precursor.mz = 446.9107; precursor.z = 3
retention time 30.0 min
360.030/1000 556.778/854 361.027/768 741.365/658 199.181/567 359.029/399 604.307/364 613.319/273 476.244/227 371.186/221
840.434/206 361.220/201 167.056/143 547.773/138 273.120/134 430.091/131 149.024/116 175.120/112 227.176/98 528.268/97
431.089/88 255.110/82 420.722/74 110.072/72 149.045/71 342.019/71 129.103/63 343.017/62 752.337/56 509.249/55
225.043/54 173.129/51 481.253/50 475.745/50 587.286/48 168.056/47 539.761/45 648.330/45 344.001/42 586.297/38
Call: LLGSQVHQDSVR (99%)
Modifications: none | Intensity explained: 57% | Bond coverage: 9 of 11 | Source protein: Transmembrane protein 44 (TMEM44, Q2T9K0) | Taxon: Homo sapiens | Neutral mass: 1337.710 Da
Peak assignments: 110.072 (Imm-H), 175.120 (y1), 199.181 (a2), 227.176 (b2), 255.110 (internal GSQ-18), 273.120 (internal GSQ), 361.220 (y3), 371.186 (y6(2+)), 420.722 (y7(2+)), 475.745 (y8-18(2+)), 476.244 (y4), 528.268 (y9(2+)), 547.773 (y10-18(2+)), 556.778 (y10(2+)), 586.297 (y5-18), 587.286 (y5-17), 604.307 (y5), 613.319 (y11(2+)), 741.365 (y6), 840.434 (y7)

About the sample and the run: This one is from Homo sapiens. Precursors were fragmented using HCD.